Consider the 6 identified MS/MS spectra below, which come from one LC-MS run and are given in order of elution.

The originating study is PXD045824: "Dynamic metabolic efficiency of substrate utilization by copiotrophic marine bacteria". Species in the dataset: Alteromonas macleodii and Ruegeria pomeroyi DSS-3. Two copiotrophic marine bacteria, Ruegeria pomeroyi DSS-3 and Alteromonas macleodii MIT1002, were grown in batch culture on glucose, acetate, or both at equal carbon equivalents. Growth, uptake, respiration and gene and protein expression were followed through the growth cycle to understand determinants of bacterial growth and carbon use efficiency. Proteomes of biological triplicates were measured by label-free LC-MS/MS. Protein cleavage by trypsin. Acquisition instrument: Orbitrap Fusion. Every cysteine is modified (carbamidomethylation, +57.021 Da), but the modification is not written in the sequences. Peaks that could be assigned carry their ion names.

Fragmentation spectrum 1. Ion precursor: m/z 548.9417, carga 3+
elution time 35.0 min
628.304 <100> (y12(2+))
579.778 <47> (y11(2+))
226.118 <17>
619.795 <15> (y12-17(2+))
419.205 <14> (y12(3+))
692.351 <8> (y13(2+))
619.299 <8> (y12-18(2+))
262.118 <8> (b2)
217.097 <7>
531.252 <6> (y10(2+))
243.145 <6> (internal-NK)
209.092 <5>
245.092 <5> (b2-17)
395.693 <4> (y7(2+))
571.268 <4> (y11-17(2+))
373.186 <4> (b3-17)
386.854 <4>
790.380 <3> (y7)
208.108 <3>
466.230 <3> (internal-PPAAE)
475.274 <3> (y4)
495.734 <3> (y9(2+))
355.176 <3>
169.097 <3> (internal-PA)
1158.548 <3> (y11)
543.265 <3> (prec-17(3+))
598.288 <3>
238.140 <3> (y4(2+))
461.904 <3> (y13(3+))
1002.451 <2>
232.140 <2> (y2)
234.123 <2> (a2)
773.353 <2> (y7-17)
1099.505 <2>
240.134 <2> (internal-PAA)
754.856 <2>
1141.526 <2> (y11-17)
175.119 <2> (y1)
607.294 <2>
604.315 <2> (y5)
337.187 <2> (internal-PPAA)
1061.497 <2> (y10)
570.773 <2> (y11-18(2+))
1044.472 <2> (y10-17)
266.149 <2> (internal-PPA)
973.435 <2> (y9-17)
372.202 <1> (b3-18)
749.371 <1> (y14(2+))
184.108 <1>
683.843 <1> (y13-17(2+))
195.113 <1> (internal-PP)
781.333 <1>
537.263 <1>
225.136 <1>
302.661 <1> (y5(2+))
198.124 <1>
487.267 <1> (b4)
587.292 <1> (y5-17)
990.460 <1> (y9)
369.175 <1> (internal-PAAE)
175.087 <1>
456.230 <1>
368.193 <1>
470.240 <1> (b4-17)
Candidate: FNKPPAAEGEESRGR
Est. probability: 0.99
Also possible: none in contention
Mass error: +1.0 ppm
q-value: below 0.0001
Order not shown by the fragments: A7-E8, G9-E10, S12-R13

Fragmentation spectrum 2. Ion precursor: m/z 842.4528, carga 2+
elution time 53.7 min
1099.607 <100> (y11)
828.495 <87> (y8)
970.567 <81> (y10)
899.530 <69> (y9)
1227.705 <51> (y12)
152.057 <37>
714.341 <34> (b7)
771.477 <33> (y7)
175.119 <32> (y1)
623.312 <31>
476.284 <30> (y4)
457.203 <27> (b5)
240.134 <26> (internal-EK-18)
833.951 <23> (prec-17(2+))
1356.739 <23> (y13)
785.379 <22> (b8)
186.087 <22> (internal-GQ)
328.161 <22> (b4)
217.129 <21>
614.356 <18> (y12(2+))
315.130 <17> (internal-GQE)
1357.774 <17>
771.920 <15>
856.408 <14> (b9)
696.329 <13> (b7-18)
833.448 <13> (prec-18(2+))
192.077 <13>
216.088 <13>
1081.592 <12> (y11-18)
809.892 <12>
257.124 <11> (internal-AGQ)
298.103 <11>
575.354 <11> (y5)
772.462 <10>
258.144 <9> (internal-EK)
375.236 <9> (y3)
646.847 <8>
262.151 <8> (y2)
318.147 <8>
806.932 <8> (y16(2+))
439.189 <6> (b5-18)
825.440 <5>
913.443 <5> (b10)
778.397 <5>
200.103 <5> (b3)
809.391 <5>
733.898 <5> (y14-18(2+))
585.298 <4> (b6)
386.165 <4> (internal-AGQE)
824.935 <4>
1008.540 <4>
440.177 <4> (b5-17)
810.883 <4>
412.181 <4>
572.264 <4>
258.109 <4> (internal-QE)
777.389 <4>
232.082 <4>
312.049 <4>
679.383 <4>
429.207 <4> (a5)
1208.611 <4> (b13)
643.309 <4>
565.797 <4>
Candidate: AAGQEKEAAGPVVTLSR
Est. probability: 0.99
Also possible: none in contention
Mass error: -2.4 ppm
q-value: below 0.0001
Order not shown by the fragments: A2-G3, P11-V12

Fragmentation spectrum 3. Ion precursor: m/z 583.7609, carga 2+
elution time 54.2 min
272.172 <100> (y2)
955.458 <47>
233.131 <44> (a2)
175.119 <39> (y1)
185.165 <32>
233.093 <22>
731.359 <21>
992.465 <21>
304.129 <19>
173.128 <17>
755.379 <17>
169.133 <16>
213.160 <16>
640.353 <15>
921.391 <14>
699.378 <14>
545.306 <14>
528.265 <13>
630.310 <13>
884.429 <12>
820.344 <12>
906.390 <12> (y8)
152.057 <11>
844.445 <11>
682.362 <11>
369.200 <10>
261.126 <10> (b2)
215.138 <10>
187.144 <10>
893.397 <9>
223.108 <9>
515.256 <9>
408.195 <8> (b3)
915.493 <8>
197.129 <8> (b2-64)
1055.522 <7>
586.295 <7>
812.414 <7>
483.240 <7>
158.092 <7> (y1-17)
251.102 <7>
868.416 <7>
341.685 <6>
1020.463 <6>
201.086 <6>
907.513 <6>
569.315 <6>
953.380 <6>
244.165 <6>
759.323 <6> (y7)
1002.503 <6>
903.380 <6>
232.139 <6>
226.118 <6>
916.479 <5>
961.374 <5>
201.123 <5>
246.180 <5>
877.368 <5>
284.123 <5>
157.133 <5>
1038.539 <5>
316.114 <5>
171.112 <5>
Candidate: M(+15.99)IFAEGDDPR
Est. probability: 0.90
Also possible: none in contention
Mass error: -0.1 ppm
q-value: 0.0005
Order not shown by the fragments: M1-I2, A4-D8

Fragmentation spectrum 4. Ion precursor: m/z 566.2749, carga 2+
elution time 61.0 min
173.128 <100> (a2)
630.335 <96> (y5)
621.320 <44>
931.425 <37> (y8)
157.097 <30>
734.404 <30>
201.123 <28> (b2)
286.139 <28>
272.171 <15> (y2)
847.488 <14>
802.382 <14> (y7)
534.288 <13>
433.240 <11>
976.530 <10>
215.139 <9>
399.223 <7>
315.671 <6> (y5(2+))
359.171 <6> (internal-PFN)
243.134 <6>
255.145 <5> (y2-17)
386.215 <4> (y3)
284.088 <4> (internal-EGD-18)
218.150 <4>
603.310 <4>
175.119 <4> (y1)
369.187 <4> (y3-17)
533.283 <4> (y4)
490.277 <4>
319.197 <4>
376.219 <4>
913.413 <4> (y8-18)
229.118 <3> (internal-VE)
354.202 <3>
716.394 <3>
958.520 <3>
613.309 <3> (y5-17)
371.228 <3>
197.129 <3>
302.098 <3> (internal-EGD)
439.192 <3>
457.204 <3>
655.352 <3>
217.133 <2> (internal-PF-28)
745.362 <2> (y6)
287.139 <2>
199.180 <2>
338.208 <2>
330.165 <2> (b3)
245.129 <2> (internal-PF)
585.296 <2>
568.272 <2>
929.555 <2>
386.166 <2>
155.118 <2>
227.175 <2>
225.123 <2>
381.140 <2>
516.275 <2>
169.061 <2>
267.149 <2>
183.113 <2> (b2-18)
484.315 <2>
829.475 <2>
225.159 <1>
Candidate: TVEGDPFNPR
Est. probability: 0.99
Also possible: none in contention
Mass error: -0.3 ppm
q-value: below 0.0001
Order not shown by the fragments: T1-V2
Probably mixed in: GVELLSTGGTAK/2 at m/z 566.81, with b2 157.097, y2 218.150, b3 286.139, y3 319.197, y4 376.219, b4 399.223, y5 433.240, y6 534.288, y7 621.320, y8 734.404, y9 847.488, y10 976.530

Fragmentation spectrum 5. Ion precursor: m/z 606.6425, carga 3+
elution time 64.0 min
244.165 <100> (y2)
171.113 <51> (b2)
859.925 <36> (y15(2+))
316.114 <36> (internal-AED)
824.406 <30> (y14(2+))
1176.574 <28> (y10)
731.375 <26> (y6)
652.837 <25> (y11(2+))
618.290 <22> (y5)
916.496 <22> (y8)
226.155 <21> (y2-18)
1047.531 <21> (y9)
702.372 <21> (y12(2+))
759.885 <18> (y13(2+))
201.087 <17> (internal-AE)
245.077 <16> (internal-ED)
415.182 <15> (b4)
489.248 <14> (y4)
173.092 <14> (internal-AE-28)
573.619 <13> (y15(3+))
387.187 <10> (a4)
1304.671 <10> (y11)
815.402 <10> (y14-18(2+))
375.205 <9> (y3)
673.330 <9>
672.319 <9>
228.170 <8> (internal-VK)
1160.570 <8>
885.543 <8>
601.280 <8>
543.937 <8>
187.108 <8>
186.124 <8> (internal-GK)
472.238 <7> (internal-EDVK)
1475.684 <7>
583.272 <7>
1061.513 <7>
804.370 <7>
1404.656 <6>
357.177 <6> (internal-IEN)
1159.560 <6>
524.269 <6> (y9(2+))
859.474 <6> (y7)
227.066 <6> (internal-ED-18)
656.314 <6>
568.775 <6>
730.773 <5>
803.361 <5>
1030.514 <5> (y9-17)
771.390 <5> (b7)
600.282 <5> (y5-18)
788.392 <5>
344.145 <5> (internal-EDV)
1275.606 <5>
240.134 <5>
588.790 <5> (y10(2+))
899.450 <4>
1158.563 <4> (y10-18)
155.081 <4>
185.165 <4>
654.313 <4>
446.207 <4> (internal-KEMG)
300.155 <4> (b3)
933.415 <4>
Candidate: VAEDVKEMGKIENMPK
Est. probability: 0.99
Also possible: none in contention
Mass error: -0.3 ppm
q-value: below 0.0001
Order not shown by the fragments: P15-K16

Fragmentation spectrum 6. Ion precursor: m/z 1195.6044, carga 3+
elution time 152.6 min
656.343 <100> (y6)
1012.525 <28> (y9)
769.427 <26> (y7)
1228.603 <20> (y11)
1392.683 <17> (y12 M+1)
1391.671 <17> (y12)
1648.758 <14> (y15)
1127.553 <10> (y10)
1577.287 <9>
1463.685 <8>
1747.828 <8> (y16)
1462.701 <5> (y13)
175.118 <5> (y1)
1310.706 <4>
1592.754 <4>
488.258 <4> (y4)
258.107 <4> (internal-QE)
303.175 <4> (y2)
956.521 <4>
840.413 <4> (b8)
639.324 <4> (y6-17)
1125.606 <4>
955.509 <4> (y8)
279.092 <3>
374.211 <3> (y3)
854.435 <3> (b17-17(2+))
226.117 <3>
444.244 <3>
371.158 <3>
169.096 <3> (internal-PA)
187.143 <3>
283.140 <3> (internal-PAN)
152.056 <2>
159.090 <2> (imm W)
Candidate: GGQQEVLQAAIDKGDITIVGEAYTDGWLPANAQR
Est. probability: 0.90
Also possible: none in contention
Mass error: +0.2 ppm
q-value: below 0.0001
Order not shown by the fragments: G1-Q8, A9-I18, G20-E21, P29-A30